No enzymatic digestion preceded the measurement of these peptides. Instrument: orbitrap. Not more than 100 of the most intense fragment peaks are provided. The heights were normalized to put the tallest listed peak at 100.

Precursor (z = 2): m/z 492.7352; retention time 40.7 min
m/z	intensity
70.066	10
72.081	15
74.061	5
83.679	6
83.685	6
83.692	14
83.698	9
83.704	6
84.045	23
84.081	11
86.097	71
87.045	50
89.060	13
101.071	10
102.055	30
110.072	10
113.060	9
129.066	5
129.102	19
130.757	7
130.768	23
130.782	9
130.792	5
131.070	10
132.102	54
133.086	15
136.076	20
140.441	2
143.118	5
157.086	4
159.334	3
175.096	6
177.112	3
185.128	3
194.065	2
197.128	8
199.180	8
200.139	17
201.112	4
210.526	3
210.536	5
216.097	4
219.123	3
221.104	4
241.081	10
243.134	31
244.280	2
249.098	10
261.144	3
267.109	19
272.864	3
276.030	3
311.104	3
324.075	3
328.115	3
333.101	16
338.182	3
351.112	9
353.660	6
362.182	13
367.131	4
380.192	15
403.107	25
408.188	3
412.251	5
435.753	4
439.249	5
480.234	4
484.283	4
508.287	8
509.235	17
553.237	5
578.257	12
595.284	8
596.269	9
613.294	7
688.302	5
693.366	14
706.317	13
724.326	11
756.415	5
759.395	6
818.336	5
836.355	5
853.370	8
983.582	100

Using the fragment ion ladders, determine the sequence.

Precursor: m/z 492.7352; charge: 2+; neutral mass: 983.456 Da.

b series from the N-terminal end, starting value H+ (1.007):
b2 267.109: +266.102 = a gap (could be E + H, in either order)
b3 380.192: +113.083 = L/I
b4 509.235: +129.043 = E
b5 596.269: +87.034 = S
b6 724.326: +128.057 = Q
b7 853.370: +129.044 = E
Beyond the last b ion, up to the whole peptide (MH+, less water): 113.08 = L/I

Together the steps give [gap 266.102]LESQEL, with each open stretch written as its mass. L stands for leucine or isoleucine, which have the same mass.

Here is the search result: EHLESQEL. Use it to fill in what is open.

266.102: EH, 266.102 by calculation
Total: 983.456 Da calculated, 983.456 Da from the precursor.

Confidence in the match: 0.99
Peak annotations: Imm-E-H2O (84.045), Imm-L/I (86.097), Imm-Q (101.071), a1 (102.055), Imm-H (110.072), y1 (132.102), y2-H2O (243.134), b2-H2O (249.098), y2 (261.144), b2 (267.109), b6-H2O++ (353.660), b3-H2O (362.182), b3 (380.192), b4 (509.235), b5-H2O (578.257), b5 (596.269), b6-H2O (706.317), b6 (724.326), b7 (853.370)